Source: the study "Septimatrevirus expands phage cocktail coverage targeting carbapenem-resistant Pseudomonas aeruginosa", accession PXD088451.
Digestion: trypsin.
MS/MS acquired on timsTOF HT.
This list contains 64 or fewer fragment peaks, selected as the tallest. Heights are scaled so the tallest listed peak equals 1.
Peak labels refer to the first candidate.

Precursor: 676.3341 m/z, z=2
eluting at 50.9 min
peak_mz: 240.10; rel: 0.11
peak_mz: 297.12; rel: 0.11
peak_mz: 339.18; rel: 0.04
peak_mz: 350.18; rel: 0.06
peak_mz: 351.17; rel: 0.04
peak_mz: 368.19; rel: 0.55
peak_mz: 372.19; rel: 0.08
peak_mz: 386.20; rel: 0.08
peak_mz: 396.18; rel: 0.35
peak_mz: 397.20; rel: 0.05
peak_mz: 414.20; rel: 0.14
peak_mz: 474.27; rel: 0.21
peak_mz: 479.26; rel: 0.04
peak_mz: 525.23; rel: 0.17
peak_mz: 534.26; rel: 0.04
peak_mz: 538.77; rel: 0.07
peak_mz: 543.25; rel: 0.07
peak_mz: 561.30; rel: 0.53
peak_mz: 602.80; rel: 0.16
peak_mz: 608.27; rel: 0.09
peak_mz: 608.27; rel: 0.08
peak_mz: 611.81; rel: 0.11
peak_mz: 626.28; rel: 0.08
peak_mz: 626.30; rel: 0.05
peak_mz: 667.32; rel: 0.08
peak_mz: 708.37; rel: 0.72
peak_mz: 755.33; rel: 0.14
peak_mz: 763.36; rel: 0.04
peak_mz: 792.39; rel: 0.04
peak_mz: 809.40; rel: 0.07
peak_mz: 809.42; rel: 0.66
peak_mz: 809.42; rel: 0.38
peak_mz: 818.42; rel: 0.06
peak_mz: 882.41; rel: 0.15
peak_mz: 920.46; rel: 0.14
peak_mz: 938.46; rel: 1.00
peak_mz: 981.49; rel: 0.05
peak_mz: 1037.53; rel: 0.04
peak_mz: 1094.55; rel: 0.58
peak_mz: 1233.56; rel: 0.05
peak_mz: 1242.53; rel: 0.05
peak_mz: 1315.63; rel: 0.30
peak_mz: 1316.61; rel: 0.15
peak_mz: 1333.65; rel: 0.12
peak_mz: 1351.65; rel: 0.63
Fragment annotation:
474.27 y4+
561.30 y5+ +S
708.37 y6+ +F
809.42 y7+ +T
938.46 y8+ +E
1037.53 y9+ +V
1094.55 y10+ +G
611.81 y11++ +Q
414.20 b4+
543.25 b5+ +E
792.39 y7-NH3+
920.46 y8-H2O+
602.80 y11-H2O++
240.10 b2-H2O+
297.12 b3-H2O+
525.23 b5-H2O+
626.28 b6-H2O+
386.20 a4+
667.32 precursor-H2O++
1351.65 precursor+
Suggested sequence: EQGVETFSGEIR - 0.99
Precursor error: +8.9 ppm
Backbone bonds with an ion: 8 of 11